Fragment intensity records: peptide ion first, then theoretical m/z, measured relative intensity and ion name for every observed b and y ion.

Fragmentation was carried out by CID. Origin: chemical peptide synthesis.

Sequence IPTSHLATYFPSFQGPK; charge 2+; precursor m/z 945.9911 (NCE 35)
301.187=30 (y3)
411.229=10 (b8++)
429.246=30 (y4)
492.761=20 (b9++)
536.283=240 (b5)
576.314=30 (y5)
586.293=20 (y10++)
614.822=10 (b11++)
621.811=80 (y11++)
649.367=320 (b6)
663.346=30 (y6)
720.404=280 (b7)
746.883=110 (y13++)
760.399=769 (y7)
790.399=110 (y14++)
821.452=130 (b8)
840.923=60 (y15++)
872.938=30 (b16++)
889.449=350 (y16++)
907.467=699 (y8)
984.515=260 (b9)
1070.531=460 (y9)
1131.583=410 (b10)
1171.578=649 (y10)
1228.636=30 (b11)
1242.615=999 (y11)
1315.668=20 (b12)
1355.699=400 (y12)
1462.737=30 (b13)
1492.758=70 (y13)
1579.790=40 (y14)
1590.795=60 (b14)
1647.817=30 (b15)
1680.838=40 (y15)

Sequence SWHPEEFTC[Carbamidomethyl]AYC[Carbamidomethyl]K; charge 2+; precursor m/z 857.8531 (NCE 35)
307.143=20 (y2)
411.178=150 (b3)
470.207=30 (y3)
541.244=10 (y4)
652.768=80 (y10++)
701.275=20 (y5)
704.785=20 (b11++)
721.297=450 (y11++)
766.315=40 (b6)
784.800=30 (b12++)
802.322=50 (y6)
814.337=30 (y12++)
913.384=30 (b7)
949.391=50 (y7)
1014.432=30 (b8)
1078.433=50 (y8)
1174.462=10 (b9)
1207.476=50 (y9)
1245.499=40 (b10)
1304.529=999 (y10)
1408.563=40 (b11)
1441.588=20 (y11)
1568.593=30 (b12)

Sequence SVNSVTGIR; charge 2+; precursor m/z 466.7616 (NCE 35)
175.119=180 (y1)
187.108=314 (b2)
288.203=56 (y2)
301.151=123 (b3)
345.224=314 (y3)
373.711=326 (y7++)
388.183=79 (b4)
423.246=45 (y8++)
446.272=977 (y4)
487.251=202 (b5)
545.341=213 (y5)
588.299=123 (b6)
632.373=225 (y6)
645.320=56 (b7)
746.416=999 (y7)
758.404=67 (b8)

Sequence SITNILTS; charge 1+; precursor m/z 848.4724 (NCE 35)
416.214=70 (b4)
529.298=749 (b5)
547.309=30 (y5)
642.382=789 (b6)
648.356=120 (y6)
743.430=999 (b7)
761.440=20 (y7)

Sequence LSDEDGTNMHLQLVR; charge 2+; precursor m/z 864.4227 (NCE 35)
274.187=70 (y2)
316.150=20 (b3)
387.271=190 (y3)
445.193=20 (b4)
448.760=20 (y7++)
505.782=20 (y8++)
515.330=519 (y4)
550.719=10 (b10++)
556.306=40 (y9++)
560.220=150 (b5)
584.816=400 (y10++)
607.261=20 (b11++)
617.241=20 (b6)
628.414=739 (y5)
642.330=220 (y11++)
671.291=20 (b12++)
706.851=579 (y12++)
718.289=100 (b7)
727.833=60 (b13++)
764.365=490 (y13++)
765.473=999 (y6)
777.367=60 (b14++)
807.881=260 (y14++)
832.332=240 (b8)
896.513=430 (y7)
963.372=200 (b9)
1010.556=440 (y8)
1100.431=410 (b10)
1111.604=170 (y9)
1168.625=809 (y10)
1213.515=420 (b11)
1283.652=210 (y11)
1341.574=270 (b12)
1412.695=30 (y12)
1454.658=150 (b13)
1527.722=30 (y13)
1553.726=390 (b14)

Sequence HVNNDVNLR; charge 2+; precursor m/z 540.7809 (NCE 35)
175.119=10 (y1)
237.135=300 (b2)
288.203=20 (y2)
402.246=30 (y3)
465.220=10 (b4)
472.251=20 (y8++)
501.314=190 (y4)
580.247=140 (b5)
616.341=40 (y5)
679.316=20 (b6)
730.384=80 (y6)
793.359=20 (b7)
844.427=999 (y7)
906.443=20 (b8)
943.496=190 (y8)

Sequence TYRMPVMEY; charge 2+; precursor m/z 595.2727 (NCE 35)
182.081=60 (y1)
265.118=10 (b2)
311.124=60 (y2)
421.219=60 (b3)
440.214=40 (b7++)
442.164=110 (y3)
504.736=999 (b8++)
552.260=90 (b4)
638.285=70 (y5)
748.381=260 (b6)
769.326=50 (y6)
879.422=370 (b7)
925.427=50 (y7)
1008.464=220 (b8)

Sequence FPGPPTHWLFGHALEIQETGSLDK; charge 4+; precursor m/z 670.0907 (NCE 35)
245.128=50 (b2)
262.140=30 (y2)
302.150=20 (b3)
310.666=30 (y6++)
367.685=30 (b7++)
375.224=50 (y3)
399.203=30 (b4)
439.217=60 (y8++)
458.896=50 (b12+++)
460.724=60 (b8++)
462.256=80 (y4)
480.916=20 (y13+++)
482.575=130 (b13+++)
495.759=50 (y9++)
496.255=70 (b5)
499.923=30 (y14+++)
517.266=80 (b9++)
519.277=340 (y5)
520.270=220 (b14+++)
548.946=40 (y15+++)
560.280=50 (y10++)
563.284=739 (b15+++)
586.640=40 (y16+++)
590.801=70 (b10++)
597.303=60 (b6)
600.979=310 (b16+++)
616.822=40 (y11++)
619.311=30 (b11++)
620.325=380 (y6)
643.665=999 (b17+++)
648.667=200 (y17+++)
652.341=579 (y12++)
686.679=170 (b18+++)
687.841=80 (b12++)
694.353=50 (y18+++)
720.870=200 (y13++)
723.359=100 (b13++)
728.036=20 (y19+++)
734.362=90 (b7)
739.369=30 (b20+++)
749.368=619 (y7)
760.387=70 (y20+++)
768.380=50 (b21+++)
779.901=220 (b14++)
792.738=70 (y21+++)
806.074=270 (b22+++)
811.745=759 (y22+++)
822.915=130 (y15++)
844.096=60 (y23+++)
844.423=879 (b15++)
877.426=240 (y8)
879.457=100 (y16++)
900.965=829 (b16++)
920.441=40 (b8)
964.994=280 (b17++)
972.497=60 (y17++)
990.510=70 (y9)
1029.515=110 (b18++)
1080.039=30 (b19++)
1119.553=50 (y10)
1232.637=30 (y11)